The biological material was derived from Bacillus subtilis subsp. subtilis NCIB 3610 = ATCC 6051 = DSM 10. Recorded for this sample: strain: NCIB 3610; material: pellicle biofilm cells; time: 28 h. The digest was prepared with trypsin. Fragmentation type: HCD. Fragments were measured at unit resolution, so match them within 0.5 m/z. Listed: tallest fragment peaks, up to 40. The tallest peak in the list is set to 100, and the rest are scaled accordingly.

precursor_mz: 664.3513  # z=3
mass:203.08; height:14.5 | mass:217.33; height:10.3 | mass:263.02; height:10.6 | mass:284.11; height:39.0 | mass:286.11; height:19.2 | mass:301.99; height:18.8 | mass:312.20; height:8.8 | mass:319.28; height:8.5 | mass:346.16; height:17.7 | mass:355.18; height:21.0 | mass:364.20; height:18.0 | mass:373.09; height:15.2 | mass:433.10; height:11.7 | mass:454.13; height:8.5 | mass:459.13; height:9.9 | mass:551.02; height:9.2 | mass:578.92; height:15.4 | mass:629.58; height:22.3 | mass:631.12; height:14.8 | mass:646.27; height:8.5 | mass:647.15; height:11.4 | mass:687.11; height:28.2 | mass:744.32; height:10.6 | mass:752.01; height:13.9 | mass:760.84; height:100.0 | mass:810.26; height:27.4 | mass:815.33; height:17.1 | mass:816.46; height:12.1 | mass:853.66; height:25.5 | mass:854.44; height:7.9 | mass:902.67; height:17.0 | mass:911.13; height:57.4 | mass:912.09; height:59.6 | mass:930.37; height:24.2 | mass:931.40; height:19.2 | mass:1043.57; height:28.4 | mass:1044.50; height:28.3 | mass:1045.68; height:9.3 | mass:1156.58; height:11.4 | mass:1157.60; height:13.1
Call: AVDSVFDTILDALK[+70.0419]NGDK
How sure: very weak, 30%
Alternatives: none
Peak assignments: 760.84 -> y13++ | 911.13 -> y16++ | 1043.57 -> y9 | 687.11 -> y12++ | 810.26 -> y14++ | 853.66 -> y15++ | 930.37 -> y8 | 629.58 -> y11++ | 355.18 -> b4-H2O | 286.11 -> b3 | 301.99 -> y3-NH3 | 815.33 -> y7 | 578.92 -> y10++ | 373.09 -> b4 | 631.12 -> y5 | 433.10 -> y4 | 1156.58 -> y10 | 744.32 -> y6 | 217.33 -> y4++ | 454.13 -> b5-H2O | 319.28 -> y3